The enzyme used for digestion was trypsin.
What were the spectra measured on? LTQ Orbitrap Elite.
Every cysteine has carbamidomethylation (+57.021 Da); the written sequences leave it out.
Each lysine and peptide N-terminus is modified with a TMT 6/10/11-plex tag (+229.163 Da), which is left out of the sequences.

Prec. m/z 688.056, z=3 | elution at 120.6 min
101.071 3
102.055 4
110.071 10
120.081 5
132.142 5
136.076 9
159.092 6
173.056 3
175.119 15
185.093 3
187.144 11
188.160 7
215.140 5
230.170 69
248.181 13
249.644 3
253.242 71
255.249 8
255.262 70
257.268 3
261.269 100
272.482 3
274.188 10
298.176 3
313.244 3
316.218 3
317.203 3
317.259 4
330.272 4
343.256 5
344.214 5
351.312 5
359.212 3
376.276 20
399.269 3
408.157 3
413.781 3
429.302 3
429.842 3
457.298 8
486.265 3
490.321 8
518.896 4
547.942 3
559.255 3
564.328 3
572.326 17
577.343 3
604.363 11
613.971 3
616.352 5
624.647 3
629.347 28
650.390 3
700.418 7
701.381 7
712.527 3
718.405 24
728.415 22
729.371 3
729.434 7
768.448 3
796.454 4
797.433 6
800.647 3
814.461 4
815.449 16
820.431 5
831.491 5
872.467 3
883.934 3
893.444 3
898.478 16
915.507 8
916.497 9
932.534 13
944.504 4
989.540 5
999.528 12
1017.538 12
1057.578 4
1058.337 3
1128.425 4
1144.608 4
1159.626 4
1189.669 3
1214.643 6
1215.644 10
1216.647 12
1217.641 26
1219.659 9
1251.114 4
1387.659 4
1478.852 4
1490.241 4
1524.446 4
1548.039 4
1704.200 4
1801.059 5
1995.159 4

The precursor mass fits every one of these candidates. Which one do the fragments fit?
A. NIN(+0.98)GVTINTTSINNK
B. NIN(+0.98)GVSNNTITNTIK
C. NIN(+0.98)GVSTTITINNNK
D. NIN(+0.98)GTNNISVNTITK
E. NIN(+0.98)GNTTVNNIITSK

The answer is C.

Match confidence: almost certain
Fragment ions: 230.170 -> tag ion; 316.218 -> a1; 344.214 -> b1; 376.276 -> y1; 429.302 -> a2; 457.298 -> b2; 490.321 -> y2; 572.326 -> b3; 604.363 -> y3; 629.347 -> b4; 700.418 -> a5; 701.381 -> y4-NH3; 718.405 -> y4; 728.415 -> b5; 797.433 -> b6-H2O; 814.461 -> y5-NH3; 815.449 -> b6; 831.491 -> y5; 898.478 -> b7-H2O; 915.507 -> y6-NH3; 916.497 -> b7; 932.534 -> y6; 999.528 -> b8-H2O; 1017.538 -> b8; 1214.643 -> b10-NH3